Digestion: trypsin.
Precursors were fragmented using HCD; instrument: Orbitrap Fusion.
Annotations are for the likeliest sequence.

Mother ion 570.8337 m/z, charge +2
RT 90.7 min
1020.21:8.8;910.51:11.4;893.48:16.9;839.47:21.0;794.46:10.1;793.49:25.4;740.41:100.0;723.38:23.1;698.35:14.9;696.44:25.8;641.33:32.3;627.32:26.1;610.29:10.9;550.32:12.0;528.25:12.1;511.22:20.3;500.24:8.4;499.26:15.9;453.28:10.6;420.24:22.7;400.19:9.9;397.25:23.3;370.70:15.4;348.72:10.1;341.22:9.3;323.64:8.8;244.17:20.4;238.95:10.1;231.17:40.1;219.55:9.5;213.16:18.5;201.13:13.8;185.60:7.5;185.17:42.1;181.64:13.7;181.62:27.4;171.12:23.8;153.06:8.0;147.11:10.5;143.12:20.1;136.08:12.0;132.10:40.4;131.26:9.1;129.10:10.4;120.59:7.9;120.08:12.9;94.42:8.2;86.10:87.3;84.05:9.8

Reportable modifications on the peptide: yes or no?
No modifications to list.

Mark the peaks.
mz,ion
132.10,y(1)
231.17,y(2)
213.16,b(2)
341.22,b(3)
641.33,b(6)
740.41,b(7)
839.47,b(8)
910.51,b(9)
723.38,b(7)-NH3
893.48,b(9)-NH3
185.17,a(2)
143.12,int VA-CO
171.12,int VA
400.19,int GENV
84.05,immonium E-H2O
86.10,immonium L/I

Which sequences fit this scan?
1. IVQGENVVAVL | 99%